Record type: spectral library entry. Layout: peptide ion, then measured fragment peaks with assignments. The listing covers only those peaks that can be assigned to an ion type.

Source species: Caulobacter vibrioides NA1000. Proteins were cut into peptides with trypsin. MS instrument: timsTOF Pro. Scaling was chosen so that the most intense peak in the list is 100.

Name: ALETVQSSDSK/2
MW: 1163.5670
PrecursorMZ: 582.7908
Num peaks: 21
234.145 13 y2
286.174 5 a3
314.170 11 b3
397.211 11 b4-H2O
415.216 11 b4
436.206 6 y4
496.276 8 b5-H2O
514.288 18 b5
523.235 69 y5
538.267 8 y10-H2O^2
547.271 5 y10^2
624.340 4 b6-H2O
633.285 8 y6-H2O
634.264 16 y6-NH3
651.291 73 y6
729.377 6 b7
750.362 31 y7
834.389 4 y8-NH3
851.409 100 y8
962.442 20 y9-H2O
980.453 81 y9
Match probability: 0.99

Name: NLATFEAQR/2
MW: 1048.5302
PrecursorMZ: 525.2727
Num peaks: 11
282.146 3 b3-NH3
286.147 4 y2-NH3
357.192 3 y3-NH3
382.207 21 b4-H2O
459.745 4 y8-NH3^2
503.258 25 y4
516.266 8 precursor-H2O^2
650.322 31 y5
751.371 78 y6
804.400 9 y7-H2O
822.407 100 y7
Match probability: 0.99

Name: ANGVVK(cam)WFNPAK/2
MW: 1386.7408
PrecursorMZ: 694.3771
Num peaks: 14
315.200 8 y3
325.149 3 b4-NH3
429.250 3 y4
523.794 2 y8^2
576.317 13 y5
593.324 3 y10-NH3^2
601.840 4 y10^2
609.333 4 b6-NH3
762.400 3 y6
812.447 10 b7
947.516 14 y7
1046.583 13 y8
1073.554 2 b9
1387.748 100 precursor
Match probability: 0.90